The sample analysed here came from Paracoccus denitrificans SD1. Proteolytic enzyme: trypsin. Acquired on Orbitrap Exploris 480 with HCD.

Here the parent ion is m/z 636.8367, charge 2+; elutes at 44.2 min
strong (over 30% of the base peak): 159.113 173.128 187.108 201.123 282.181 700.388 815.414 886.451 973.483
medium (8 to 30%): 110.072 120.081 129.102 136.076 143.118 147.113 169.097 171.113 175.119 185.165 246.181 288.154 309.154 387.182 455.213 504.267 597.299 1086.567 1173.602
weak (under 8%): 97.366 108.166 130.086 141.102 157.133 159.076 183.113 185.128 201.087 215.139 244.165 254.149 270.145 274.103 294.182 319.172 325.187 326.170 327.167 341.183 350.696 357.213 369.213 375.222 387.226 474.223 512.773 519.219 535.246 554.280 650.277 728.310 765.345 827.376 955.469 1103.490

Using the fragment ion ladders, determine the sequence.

The precursor ion (m/z 636.8367, charge 2+) has a neutral mass of 1271.659 Da.

y ions, from the C-terminus, starting at water plus a proton (19.018):
y1 147.113: +128.095 = K
y2 246.181: +99.068 = V
y3 375.222: +129.041 = E
y4 504.267: +129.045 = E
y6 700.388: +196.121 = a gap that fits P + V (order open)
y7 815.414: +115.026 = D
y8 886.451: +71.037 = A
y9 973.483: +87.032 = S
y10 1086.567: +113.084 = L/I
y11 1173.602: +87.035 = S
From: last y ion; to: whole peptide (MH+); difference: 99.06 = V

b ladder (N-terminus first), start = proton (1.007):
b2 187.108: +186.101 = a gap that fits S + V (order open)
b4 387.226: +200.118 = a gap that fits L/I + S, or T + V (order open)

Combined: VSLSAD<gap 196.121>EEVK. These steps give only the mass of each gap. Mass does not tell L from I, so L stands for either.

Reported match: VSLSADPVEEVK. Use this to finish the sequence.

PV weighs 196.121, for the gap of 196.121.
Whole peptide: calculated 1271.661 Da, measured 1271.659.

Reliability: very high
Interpreted peaks: 700.388 is y6 | 973.483 is y9 | 173.128 is int(SL-28) | 187.108 is b2 | 886.451 is y8 | 815.414 is y7 | 159.113 is a2 | 201.123 is int(SL) | 282.181 is b3-18 | 1086.567 is y10 | 129.102 is y1-18 | 1173.602 is y11 | 147.113 is y1 | 455.213 is int(PVEE) | 504.267 is y4 | 169.097 is b2-18 | 246.181 is y2 | 288.154 is int(SLS) | 270.145 is int(SLS-18) | 554.280 is int(PVEEV) | 183.113 is int(SL-18) | 159.076 is int(SA) | 369.213 is b4-18 | 274.103 is int(SAD) | 130.086 is y1-17 | 326.170 is int(PVE) | 357.213 is y3-18 | 375.222 is y3 | 387.226 is b4 | 350.696 is y6^2 | 955.469 is y9-18